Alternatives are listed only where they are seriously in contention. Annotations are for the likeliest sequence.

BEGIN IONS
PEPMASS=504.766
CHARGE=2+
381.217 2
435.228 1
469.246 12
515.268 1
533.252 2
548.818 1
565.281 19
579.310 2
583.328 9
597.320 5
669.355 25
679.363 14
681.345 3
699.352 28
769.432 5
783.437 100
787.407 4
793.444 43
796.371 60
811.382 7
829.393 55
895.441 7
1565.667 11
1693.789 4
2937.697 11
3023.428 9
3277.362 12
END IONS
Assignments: 681.345 y5; 699.352 b6; 796.371 y6; 895.441 y7
Candidate peptides: {"IVDLEEYK": "98%"}
PTMs: none
Calculated monoisotopic mass: 1007.5175 Da
Intensity explained: 22%
Bonds covered: 4 of 7
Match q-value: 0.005
Protein match: Arginine--tRNA ligase (argS, Q189Q7)
Residues: 286-293

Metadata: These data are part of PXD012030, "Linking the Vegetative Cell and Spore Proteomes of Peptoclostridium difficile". Derived from Clostridioides difficile 630. Bead-beating lysis, reduction/alkylation, Lys-C/trypsin digestion, C18 desalting, ZIC-HILIC fractionation into 10 fractions; nanoLC C18 (120 min gradient) on Apex Ultra 7 T FT-ICR, data-dependent MS/MS; 15N metabolic labelling of vegetative cells. Enzymatic digestion was performed using trypsin.